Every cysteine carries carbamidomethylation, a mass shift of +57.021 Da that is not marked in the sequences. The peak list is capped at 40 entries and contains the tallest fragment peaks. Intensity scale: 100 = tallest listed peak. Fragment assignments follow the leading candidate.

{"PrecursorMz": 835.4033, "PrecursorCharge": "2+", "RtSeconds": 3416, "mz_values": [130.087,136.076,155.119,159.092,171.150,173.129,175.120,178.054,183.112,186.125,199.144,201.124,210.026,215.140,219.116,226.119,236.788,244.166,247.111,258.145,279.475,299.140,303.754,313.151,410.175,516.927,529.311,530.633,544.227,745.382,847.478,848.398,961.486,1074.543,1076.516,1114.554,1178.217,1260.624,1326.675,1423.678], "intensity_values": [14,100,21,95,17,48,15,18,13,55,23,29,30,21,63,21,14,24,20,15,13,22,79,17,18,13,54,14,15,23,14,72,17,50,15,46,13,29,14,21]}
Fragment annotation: 136.076 Imm-Y | 159.092 Imm-W | 219.116 a2 | 529.311 y5 | 1074.543 y10 | 173.129 internal-IS-CO | 1260.624 y11 | 201.124 internal-IS | 745.382 y7 | 1423.678 y12 | 247.111 b2 | 410.175 b3 | 258.145 internal-SIG | 175.120 y1 | 183.112 b2-CH4SO
Best hit: M[+15.9949]VYWTDISEPSIGR
Confidence: 0.90
Chemical formula: C74H112N18O24S | Precursor mass error: +6.2 ppm | Share of listed intensity explained: 49% | Protein: Nidogen-1 (NID1, F6XH19) | Protein positions: 1010-1023 | Stretches of unproven order: M1-V2, T5-I7, S8-E9, P10-G13

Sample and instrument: The origin of the sample is Equus caballus. Digestion protease: trypsin. Spectrometer: Q Exactive HF.